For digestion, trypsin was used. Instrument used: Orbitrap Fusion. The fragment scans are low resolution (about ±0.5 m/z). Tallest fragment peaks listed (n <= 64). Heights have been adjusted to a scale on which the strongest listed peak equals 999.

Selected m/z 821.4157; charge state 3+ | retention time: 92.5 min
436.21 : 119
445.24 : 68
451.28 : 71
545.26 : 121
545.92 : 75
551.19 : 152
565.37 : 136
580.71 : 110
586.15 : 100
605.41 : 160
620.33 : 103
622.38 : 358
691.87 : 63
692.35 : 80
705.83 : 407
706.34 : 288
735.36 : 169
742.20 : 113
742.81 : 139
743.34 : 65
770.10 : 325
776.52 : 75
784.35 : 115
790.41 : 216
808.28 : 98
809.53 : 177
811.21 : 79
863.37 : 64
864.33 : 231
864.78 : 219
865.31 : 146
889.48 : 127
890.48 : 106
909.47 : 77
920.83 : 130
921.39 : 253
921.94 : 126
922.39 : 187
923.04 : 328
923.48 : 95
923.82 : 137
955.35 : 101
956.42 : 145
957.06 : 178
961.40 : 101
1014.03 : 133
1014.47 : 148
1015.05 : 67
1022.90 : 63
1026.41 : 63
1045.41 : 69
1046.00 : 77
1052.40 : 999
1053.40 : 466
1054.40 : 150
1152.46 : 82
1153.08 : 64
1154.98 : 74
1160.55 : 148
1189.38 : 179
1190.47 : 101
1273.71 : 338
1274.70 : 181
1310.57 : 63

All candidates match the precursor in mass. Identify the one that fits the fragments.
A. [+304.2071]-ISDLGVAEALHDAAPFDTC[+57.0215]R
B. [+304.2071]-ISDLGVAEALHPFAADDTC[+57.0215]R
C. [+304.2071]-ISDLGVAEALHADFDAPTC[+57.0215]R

Option: B; peptide: [+304.2071]-ISDLGVAEALHPFAADDTC[+57.0215]R.

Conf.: near certain
Labelled peaks:
1052.40 → y(9)
1053.40 → y(9) isotope
705.83 → b(11)(2+)
1273.71 → b(10)
790.41 → b(5)
1274.70 → b(10) isotope
1189.38 → y(10)
551.19 → y(4)
1160.55 → b(9)
956.42 → b(16)(2+)
742.81 → y(13)-18(2+)
1014.03 → b(17)(2+) or y(19)-18(2+)
889.48 → b(6)
436.21 → y(3)
620.33 → b(3)
955.35 → y(8)
1190.47 → y(10) isotope
808.28 → y(7)
445.24 → b(6)(2+)
863.37 → b(14)(2+)
1022.90 → y(19)(2+)